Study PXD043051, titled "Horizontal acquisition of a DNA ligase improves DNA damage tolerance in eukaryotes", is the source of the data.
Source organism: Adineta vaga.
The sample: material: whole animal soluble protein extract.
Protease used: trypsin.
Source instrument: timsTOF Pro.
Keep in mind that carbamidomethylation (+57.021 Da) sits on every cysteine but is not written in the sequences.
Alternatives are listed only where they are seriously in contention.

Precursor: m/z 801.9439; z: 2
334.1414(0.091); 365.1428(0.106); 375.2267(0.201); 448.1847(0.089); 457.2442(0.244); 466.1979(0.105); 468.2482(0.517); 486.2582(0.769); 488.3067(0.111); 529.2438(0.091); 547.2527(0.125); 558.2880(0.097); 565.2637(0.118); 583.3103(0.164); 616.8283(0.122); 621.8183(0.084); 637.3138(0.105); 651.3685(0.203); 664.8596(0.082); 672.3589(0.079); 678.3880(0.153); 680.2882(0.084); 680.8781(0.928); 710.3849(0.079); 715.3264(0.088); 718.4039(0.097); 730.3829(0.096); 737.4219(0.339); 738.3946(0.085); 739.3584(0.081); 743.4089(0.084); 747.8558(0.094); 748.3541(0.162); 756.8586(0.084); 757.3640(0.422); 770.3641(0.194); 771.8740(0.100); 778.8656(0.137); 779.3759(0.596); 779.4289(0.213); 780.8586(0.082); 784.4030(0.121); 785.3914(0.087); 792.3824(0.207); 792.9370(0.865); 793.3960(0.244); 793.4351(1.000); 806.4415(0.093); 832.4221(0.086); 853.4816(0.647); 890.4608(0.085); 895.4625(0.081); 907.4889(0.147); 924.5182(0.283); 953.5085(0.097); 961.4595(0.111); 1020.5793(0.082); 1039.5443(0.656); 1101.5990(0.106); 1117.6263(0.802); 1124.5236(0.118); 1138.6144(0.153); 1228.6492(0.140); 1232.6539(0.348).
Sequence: EIKDPLQQYLVEK - near certain, 99%
Formula: C73H119N17O23
Monoisotopic mass: 1601.8665 Da
Precursor error: +4.2 ppm
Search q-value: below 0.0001
Residues the ladder does not order: V11-K13
Peak annotations: 375.2267 (y(3)+) | 468.2482 (b(4)-H2O+) | 486.2582 (b(4)+) | 488.3067 (y(4)+) | 558.2880 (b(9)++) | 583.3103 (b(5)+) | 616.8283 (y(10)++) | 651.3685 (y(5)+) | 672.3589 (y(11)-NH3++) | 678.3880 (b(6)-H2O+) | 680.8781 (y(11)++) | 737.4219 (y(12)++) | 743.4089 (internal PLQQYL) | 779.4289 (y(6)+) | 792.9370 (p-H2O++) | 793.4351 (p-NH3++) | 806.4415 (b(7)-H2O+) | 890.4608 (y(7)-NH3+) | 907.4889 (y(7)+) | 1020.5793 (y(8)+) | 1117.6263 (y(9)+) | 1228.6492 (b(10)+) | 1232.6539 (y(10)+)